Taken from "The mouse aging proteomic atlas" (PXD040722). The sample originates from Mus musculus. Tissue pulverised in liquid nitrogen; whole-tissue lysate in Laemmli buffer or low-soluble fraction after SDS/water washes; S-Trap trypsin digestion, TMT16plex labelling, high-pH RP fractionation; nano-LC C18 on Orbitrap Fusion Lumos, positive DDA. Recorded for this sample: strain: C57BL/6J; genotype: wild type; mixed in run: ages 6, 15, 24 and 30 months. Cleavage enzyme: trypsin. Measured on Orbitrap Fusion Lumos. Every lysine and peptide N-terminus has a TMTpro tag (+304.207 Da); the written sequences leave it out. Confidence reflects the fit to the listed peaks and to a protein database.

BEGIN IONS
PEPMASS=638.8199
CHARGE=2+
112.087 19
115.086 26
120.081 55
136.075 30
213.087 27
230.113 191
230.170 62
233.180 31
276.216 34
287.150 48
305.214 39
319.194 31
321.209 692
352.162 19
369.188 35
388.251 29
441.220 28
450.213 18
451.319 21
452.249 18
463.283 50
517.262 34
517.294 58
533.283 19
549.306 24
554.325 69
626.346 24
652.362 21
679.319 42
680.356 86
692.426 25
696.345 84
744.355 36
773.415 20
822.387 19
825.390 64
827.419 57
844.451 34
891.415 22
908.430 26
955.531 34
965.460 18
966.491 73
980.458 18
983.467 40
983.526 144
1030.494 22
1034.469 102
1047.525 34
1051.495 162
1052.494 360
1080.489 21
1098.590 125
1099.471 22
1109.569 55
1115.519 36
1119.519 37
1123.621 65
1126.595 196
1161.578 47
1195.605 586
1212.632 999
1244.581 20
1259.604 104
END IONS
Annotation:
ion	m/z
y2 +PN	230.113
y4 +FR	533.283
y5 +Y	696.345
y6 +E	825.390
b1 +M(+15.99)	452.249
b3 +EY	744.355
b4 +F	891.415
b5 +R	1047.525
y2-NH3	213.087
y3-NH3	369.188
y5-NH3	679.319
b2-CH4SO	517.294
b3-CH4SO	680.356
b4-CH4SO	827.419
b5-CH4SO	983.526
b5-NH3	1030.494
R-NH3 immonium	112.087
F immonium	120.081
Y immonium	136.075
whole tag	305.214
Proposed sequence: M(+15.99)EYFRPN
Estimated confidence: medium
Other contenders: none in contention